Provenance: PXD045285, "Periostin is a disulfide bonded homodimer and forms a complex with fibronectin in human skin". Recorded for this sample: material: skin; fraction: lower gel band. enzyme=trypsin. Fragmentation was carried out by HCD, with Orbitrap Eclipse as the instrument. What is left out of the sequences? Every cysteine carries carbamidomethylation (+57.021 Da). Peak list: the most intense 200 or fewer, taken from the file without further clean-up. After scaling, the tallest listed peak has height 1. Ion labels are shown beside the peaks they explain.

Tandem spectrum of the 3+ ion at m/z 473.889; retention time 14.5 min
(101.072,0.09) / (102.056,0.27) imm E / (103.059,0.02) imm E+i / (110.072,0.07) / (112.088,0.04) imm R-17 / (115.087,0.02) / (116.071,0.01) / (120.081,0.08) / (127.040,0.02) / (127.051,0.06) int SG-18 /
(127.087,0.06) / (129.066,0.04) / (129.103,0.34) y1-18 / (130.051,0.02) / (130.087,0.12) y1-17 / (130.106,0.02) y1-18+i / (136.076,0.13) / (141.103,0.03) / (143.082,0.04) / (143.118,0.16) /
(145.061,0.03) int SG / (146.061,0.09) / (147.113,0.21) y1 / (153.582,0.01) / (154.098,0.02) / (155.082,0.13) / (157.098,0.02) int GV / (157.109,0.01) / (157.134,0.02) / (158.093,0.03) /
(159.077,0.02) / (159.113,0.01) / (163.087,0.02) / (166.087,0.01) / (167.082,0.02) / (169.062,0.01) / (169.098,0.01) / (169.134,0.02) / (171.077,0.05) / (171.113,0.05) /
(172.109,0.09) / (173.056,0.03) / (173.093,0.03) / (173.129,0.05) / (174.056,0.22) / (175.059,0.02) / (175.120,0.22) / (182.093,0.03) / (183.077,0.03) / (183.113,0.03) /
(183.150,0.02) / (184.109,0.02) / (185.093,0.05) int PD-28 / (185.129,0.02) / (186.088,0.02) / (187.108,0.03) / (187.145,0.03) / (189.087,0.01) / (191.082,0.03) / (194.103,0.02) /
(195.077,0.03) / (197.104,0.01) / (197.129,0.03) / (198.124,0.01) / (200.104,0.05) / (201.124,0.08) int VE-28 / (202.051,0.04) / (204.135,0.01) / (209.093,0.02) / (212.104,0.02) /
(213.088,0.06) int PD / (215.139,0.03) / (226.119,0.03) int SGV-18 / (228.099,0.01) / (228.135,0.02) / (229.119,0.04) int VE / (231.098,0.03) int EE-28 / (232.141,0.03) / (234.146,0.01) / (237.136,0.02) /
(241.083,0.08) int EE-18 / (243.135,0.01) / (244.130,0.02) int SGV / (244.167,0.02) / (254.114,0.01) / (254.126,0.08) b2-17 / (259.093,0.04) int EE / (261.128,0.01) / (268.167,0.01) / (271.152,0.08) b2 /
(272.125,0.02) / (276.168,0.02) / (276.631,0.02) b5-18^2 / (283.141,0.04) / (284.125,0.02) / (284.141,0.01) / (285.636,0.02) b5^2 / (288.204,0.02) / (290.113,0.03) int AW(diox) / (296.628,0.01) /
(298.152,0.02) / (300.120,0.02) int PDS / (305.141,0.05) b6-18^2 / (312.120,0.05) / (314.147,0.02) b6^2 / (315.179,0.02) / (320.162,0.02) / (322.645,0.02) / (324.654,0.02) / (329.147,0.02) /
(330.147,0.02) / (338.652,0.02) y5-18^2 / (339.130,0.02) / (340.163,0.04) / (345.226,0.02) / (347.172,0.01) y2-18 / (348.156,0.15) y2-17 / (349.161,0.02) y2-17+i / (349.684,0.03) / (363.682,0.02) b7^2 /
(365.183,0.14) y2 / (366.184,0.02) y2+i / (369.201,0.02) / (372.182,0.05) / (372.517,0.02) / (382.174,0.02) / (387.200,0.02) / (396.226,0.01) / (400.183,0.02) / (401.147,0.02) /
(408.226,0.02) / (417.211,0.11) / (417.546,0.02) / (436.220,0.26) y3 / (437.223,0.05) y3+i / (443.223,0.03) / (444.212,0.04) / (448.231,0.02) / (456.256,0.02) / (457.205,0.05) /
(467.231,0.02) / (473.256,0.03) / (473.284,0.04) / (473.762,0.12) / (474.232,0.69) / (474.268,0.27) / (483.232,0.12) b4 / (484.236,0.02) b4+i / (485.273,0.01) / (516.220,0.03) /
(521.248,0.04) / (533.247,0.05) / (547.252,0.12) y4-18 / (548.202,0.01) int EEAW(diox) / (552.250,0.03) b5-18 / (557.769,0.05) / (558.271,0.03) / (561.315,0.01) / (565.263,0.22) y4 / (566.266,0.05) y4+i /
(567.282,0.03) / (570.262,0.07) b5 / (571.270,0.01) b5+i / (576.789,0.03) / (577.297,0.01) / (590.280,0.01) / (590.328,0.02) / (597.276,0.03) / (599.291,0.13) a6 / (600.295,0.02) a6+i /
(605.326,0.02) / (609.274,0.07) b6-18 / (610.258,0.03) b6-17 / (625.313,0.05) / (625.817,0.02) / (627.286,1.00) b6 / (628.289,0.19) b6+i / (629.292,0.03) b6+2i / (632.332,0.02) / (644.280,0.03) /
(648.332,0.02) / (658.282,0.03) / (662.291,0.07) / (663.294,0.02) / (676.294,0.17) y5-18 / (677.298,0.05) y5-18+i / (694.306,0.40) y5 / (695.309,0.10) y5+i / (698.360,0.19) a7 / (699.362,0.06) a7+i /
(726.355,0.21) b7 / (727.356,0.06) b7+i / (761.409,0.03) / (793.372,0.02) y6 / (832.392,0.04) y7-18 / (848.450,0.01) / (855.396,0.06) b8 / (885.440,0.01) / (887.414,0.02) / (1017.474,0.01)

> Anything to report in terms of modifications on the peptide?
Yes, list dioxidation on W11.

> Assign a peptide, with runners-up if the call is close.
NRPDSGVEEAW(diox)K
P(correct): 0.90